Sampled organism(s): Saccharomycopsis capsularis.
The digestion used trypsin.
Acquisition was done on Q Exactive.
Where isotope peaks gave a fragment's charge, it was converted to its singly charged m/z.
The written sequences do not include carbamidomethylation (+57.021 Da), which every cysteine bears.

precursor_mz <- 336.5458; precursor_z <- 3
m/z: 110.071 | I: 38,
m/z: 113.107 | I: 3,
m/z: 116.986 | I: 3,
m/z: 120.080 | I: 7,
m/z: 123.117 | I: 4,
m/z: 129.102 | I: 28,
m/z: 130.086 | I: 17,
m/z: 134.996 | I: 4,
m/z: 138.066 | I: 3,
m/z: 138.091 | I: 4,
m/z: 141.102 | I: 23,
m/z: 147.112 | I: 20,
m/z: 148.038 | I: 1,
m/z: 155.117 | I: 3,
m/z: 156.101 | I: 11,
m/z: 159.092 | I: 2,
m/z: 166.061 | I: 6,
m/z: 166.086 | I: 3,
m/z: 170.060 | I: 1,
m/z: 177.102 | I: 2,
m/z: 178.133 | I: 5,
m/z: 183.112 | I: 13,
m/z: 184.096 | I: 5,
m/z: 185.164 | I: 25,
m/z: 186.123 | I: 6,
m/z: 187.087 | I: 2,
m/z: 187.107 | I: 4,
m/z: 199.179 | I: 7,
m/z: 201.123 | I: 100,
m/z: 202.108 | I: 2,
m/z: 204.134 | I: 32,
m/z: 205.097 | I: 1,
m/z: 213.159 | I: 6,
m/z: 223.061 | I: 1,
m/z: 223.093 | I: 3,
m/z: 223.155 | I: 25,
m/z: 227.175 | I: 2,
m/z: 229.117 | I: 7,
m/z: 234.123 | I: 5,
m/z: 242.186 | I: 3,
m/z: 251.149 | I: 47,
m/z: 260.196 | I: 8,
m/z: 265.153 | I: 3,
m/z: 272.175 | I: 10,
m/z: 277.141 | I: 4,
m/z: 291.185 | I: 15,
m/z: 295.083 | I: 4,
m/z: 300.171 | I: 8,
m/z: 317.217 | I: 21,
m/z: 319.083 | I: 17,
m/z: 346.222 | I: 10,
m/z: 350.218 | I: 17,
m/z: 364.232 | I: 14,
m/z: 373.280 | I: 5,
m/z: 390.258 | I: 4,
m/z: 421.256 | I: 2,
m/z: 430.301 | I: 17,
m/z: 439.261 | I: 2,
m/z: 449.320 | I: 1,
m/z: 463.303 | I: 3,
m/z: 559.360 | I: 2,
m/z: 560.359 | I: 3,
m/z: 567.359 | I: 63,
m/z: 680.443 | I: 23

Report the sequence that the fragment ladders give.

The uncharged mass of the precursor at m/z 336.5458 (3+) is 1006.616 Da.

We read the y series from the C-terminus, starting from water plus a proton (19.018):
y1 147.112: +128.094 = K
y2 204.134: +57.022 = G
y3 317.217: +113.083 = L/I
y4 430.301: +113.084 = L/I
y5 567.359: +137.058 = H
y6 680.443: +113.084 = L/I
From the last y ion to the intact peptide (MH+): 327.18 = a gap, left open

Together the steps give <gap 327.18>LHLLGK, with each open stretch written as its mass. Leu and Ile weigh the same, so both are written L.

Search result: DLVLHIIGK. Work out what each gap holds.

- DLV: calculated 327.179, observed 327.18
The peptide's calculated mass is 1006.618 Da.

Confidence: 0.99
Annotated peaks: 201.123 = a2 | 567.359 = y5 | 251.149 = internal LH | 110.071 = imm. H | 204.134 = y2 | 129.102 = y1-H2O | 223.155 = internal LH-CO | 185.164 = internal LV-CO | 680.443 = y6 | 317.217 = y3 | 147.112 = y1 | 430.301 = y4 | 130.086 = y1-NH3 | 350.218 = internal VLH | 364.232 = internal LHI | 199.179 = internal II-CO | 229.117 = b2 | 186.123 = y2-H2O | 213.159 = internal LV | 390.258 = y7++ | 187.107 = y2-NH3 | 463.303 = internal LVLH | 227.175 = internal II | 421.256 = internal HIIG